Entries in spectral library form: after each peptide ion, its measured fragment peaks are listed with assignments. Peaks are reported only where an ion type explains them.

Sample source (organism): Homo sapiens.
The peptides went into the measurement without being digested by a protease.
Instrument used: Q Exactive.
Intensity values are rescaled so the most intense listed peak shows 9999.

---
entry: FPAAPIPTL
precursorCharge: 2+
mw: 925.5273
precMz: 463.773
ions:
- mz: 132.102
  i: 1584
  ann: "y1"
- mz: 217.134
  i: 1247
  ann: "a2"
- mz: 233.150
  i: 1534
  ann: "y2"
- mz: 240.134
  i: 3453
  ann: "int. PAA"
- mz: 245.129
  i: 1241
  ann: "b2"
- mz: 282.181
  i: 308
  ann: "int. API"
- mz: 312.192
  i: 3995
  ann: "y3-H2O"
- mz: 316.165
  i: 1305
  ann: "b3"
- mz: 330.202
  i: 3412
  ann: "y3"
- mz: 337.187
  i: 999
  ann: "int. PAAP"
- mz: 353.218
  i: 330
  ann: "int. AAPI"
- mz: 387.203
  i: 3269
  ann: "b4"
- mz: 450.270
  i: 2840
  ann: "int. PAAPI"
- mz: 456.262
  i: 748
  ann: "a5"
- mz: 484.256
  i: 2420
  ann: "b5"
- mz: 522.330
  i: 578
  ann: "y5-H2O"
- mz: 569.344
  i: 4519
  ann: "a6"
- mz: 593.365
  i: 292
  ann: "y6-H2O"
- mz: 597.340
  i: 9999
  ann: "b6"
- mz: 664.402
  i: 218
  ann: "y7-H2O"
- mz: 761.459
  i: 2228
  ann: "y8-H2O"
- mz: 777.427
  i: 840
  ann: "b8-H2O"
- mz: 795.439
  i: 514
  ann: "b8"
Posterior probability: 99%

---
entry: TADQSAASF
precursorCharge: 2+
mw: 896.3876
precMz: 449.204
ions:
- mz: 145.097
  i: 2224
  ann: "a2"
- mz: 166.086
  i: 9999
  ann: "y1"
- mz: 173.092
  i: 1677
  ann: "b2"
- mz: 235.108
  i: 740
  ann: "y2-H2O"
- mz: 253.118
  i: 5766
  ann: "y2"
- mz: 288.120
  i: 934
  ann: "b3"
- mz: 313.115
  i: 675
  ann: "int. DQS-H2O"
- mz: 315.131
  i: 626
  ann: "int. ADQ"
- mz: 331.125
  i: 588
  ann: "int. DQS"
- mz: 416.178
  i: 702
  ann: "b4"
- mz: 485.200
  i: 1047
  ann: "b5-H2O"
- mz: 503.208
  i: 823
  ann: "b5"
- mz: 556.236
  i: 1219
  ann: "b6-H2O"
- mz: 574.246
  i: 622
  ann: "b6"
- mz: 627.274
  i: 821
  ann: "b7-H2O"
Posterior probability: 99%